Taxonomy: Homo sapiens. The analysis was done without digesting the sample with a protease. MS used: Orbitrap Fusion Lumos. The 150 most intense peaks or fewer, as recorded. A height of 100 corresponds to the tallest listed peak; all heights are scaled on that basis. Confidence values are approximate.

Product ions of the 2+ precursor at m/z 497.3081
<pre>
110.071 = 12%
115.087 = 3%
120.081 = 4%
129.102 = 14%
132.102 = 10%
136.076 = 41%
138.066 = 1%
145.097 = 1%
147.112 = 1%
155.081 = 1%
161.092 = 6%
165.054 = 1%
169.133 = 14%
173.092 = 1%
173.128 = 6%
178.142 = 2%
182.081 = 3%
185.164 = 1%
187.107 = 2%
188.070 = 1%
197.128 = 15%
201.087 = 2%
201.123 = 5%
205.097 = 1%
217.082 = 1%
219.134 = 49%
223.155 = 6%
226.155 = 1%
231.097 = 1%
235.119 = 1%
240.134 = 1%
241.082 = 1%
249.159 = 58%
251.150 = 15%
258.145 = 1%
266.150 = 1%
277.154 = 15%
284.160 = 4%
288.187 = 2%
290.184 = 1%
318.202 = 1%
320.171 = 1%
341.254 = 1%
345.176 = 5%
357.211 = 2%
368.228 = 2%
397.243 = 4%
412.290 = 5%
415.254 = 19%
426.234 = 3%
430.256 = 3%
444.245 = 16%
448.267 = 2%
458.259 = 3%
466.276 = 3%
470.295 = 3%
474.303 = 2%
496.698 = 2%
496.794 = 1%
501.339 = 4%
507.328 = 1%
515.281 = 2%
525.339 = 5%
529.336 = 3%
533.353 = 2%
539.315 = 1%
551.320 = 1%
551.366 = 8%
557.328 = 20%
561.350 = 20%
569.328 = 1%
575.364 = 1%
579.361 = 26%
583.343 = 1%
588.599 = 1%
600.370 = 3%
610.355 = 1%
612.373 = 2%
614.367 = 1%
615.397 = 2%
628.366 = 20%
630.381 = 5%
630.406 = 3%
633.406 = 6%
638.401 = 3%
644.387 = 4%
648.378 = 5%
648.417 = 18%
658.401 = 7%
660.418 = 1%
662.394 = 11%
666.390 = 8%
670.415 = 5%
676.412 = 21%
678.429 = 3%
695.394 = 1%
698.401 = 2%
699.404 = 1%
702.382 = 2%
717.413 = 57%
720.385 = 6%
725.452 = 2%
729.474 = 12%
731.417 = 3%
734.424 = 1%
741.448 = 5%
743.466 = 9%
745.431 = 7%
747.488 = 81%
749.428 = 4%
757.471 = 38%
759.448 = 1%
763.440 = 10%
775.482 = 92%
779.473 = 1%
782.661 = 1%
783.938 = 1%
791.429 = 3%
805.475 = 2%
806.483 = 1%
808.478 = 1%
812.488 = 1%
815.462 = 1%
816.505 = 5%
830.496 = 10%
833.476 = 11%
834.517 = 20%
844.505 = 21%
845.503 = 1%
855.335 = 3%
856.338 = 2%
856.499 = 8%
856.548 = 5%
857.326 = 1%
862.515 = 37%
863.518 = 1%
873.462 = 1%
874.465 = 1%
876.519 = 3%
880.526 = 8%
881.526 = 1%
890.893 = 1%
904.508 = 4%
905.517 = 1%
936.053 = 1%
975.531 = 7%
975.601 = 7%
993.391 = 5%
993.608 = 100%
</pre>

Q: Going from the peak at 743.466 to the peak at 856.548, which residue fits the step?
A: Gap of 113.082 observed, consistent with residue mass 113.084 for leucine or isoleucine (L/I).

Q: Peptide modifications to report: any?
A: None to report.

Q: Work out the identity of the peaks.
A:
132.102	y1
219.134	y2
318.202	y3
415.254	y4
743.466	y7
856.548	y8
251.150	b2
466.276	b4
579.361	b5
290.184	b5^2
676.412	b6
775.482	b7
862.515	b8
201.123	y2-H2O
397.243	y4-H2O
725.452	y7-H2O
448.267	b4-H2O
561.350	b5-H2O
658.401	b6-H2O
757.471	b7-H2O
844.505	b8-H2O
223.155	a2
551.366	a5
648.417	a6
747.488	a7
834.517	a8
993.608	p
266.150	int PVS-H2O
284.160	int PVS
110.071	imm(H)
845.503	b8-H2O 13C
863.518	b8 13C

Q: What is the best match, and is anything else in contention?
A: {"HLKSIPVSL": "confident, 99%"}

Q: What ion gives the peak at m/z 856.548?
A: It is y8 at m/z 856.548: the last 8 residues (LKSIPVSL), charge 1+.

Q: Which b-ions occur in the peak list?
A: b2, b4, b5, b6, b7 and b8.

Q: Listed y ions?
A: y1, y2, y3, y4, y7 and y8.